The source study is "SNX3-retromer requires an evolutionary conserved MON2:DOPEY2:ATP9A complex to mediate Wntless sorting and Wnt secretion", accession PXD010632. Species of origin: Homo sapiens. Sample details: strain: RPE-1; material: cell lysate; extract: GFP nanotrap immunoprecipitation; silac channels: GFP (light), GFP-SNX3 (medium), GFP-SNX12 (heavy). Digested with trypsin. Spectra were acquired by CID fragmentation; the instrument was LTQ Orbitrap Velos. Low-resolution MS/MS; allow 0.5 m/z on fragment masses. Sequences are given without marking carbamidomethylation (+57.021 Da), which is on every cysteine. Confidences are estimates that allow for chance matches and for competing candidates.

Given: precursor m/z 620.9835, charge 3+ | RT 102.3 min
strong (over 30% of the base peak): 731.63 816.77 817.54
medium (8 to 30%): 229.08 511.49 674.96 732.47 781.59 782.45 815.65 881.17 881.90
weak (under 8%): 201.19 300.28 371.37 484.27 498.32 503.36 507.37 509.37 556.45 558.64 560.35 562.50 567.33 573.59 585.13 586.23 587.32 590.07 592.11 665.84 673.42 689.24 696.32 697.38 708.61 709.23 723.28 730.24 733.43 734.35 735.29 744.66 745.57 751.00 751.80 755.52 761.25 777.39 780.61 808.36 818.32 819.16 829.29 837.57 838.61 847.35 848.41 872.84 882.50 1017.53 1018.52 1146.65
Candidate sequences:
1. VEAVNMAEGIIHDTETK[Label:2H(4)] 99%
Modifications: a SILAC label on K17 | Elemental formula: C78H125[2H]4N21O29S | Theoretical neutral mass: 1859.9237 Da | Backbone bonds with an ion: 8 of 16 | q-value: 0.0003 | Protein match: Stress-70 protein, mitochondrial (HSPA9, P38646) | Protein positions: 579-595
Peaks accounted for:
y6	734.35
y9	1017.53
y9++	509.37
y10	1146.65
y12++	674.96
y13++	731.63
y14++	781.59
y15++	816.77
y16++	881.17
b2	229.08
b3	300.28
a2	201.19